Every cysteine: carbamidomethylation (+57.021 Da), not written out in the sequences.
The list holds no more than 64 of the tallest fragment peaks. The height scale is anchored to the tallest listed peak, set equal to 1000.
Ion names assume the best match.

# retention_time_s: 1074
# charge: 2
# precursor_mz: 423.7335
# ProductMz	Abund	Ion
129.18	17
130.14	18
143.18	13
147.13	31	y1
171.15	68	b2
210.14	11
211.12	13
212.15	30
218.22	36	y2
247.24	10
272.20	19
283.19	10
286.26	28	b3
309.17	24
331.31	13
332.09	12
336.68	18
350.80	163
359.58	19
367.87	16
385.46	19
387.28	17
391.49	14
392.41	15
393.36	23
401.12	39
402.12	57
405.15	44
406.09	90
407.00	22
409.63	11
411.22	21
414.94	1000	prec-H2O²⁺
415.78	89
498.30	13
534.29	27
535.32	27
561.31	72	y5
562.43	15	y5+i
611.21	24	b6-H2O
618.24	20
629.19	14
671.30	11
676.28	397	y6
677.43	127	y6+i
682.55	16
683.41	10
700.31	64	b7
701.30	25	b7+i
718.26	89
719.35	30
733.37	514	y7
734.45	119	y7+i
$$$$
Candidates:
1) LGDETIAK [99%]
Elemental formula: C36H63N9O14
Calculated mass: 845.4494 Da
Error: +3.5 ppm
Matched intensity: 69%
Bond coverage: 5 of 7
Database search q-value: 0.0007
Protein match: Aminopeptidase, putative (Tb10.61.1870, Q387N9)
Protein positions: 69-76
Precursor neutral mass: 845.452 Da
Stretches of unproven order: E4-I6

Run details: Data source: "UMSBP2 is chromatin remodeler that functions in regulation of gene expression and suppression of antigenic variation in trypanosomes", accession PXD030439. Sample species: Trypanosoma brucei. Sample conditions: material: cell lysate; treatment: affinity pull-down with TbUMSBP2 bait; extract: high-salt eluate, SDS-PAGE gel band, tryptic digest. The enzyme used for digestion was trypsin. These are CID spectra acquired on LTQ Orbitrap. MS2 resolution: low (0.5 m/z tolerance).